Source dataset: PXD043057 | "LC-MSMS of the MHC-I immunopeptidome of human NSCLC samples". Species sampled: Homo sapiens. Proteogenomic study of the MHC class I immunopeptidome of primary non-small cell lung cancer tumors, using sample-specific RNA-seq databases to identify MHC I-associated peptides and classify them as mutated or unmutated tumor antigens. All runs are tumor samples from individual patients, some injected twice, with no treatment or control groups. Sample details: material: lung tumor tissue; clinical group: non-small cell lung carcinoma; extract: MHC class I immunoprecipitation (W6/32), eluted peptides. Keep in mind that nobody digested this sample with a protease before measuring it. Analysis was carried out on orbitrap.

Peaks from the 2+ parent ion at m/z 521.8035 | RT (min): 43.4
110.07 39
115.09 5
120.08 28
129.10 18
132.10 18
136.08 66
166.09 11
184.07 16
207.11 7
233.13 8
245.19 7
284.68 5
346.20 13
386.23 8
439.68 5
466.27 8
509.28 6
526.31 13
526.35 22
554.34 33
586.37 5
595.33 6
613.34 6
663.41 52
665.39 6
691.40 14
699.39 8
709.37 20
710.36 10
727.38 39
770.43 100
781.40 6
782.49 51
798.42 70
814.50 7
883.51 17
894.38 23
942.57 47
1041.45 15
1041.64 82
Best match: QRLQSNALL
Match confidence: confident, 99%
Modified residues: none | Chemical formula: C44H79N15O14 | Precursor error: -0.6 ppm | Matched intensity: 34% | Neutral mass: 1041.592 Da | Stretches of unproven order: Q1-Q4
Fragment ions: 770.43 = a7+; 798.42 = b7+; 727.38 = b6+; 709.37 = b6-H2O+; 132.10 = y1+; 526.31 = b4+; 710.36 = b6-NH3+; 699.39 = a6+; 245.19 = y2+; 509.28 = b4-NH3+; 595.33 = b5-H2O+; 613.34 = b5+; 781.40 = b7-NH3+